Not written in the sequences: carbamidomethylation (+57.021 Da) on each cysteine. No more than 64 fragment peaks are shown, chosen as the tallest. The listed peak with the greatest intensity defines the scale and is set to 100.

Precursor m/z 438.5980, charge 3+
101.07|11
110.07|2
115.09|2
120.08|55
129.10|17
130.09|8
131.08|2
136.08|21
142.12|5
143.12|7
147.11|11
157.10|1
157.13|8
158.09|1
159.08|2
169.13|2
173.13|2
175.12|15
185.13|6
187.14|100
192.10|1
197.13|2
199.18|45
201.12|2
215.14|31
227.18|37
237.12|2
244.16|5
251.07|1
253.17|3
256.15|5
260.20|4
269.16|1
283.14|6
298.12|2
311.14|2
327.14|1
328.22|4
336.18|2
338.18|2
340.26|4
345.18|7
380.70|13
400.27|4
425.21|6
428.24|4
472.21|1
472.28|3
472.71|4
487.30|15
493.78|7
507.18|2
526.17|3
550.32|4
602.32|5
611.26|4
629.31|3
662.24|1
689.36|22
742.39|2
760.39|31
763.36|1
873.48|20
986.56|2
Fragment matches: y1 175.12, y3 400.27, y4 487.30, y5 602.32, y6 689.36, y6²⁺ 345.18, y7 760.39, y7²⁺ 380.70, y8 873.48, y9 986.56, y9²⁺ 493.78, y10²⁺ 550.32, b2 215.14, b3 328.22, y1-NH3 158.09, y6-H2O²⁺ 336.18, y7-H2O 742.39, y8-H2O²⁺ 428.24, b2-H2O 197.13, a2 187.14, int. AS-CO 131.08, int. LA-CO 157.13, int. AS 159.08, int. LA 185.13, int. LL-CO 199.18, int. LL 227.18, int. LLL 340.26
Proposed peptide: TLLLLASDSPKR, probability 0.99
PTMs: none
Elemental formula: C58H104N16O18
Calculated monoisotopic mass: 1312.7715 Da
Precursor mass error: +0.5 ppm
Neutral mass: 1312.772 Da
Stretches of unproven order: T1-L2, P10-K11

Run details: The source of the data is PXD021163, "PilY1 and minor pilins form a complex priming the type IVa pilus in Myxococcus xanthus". The sample comes from Myxococcus xanthus DK 1622. The protease here was trypsin. Mass spectrometer: Q Exactive.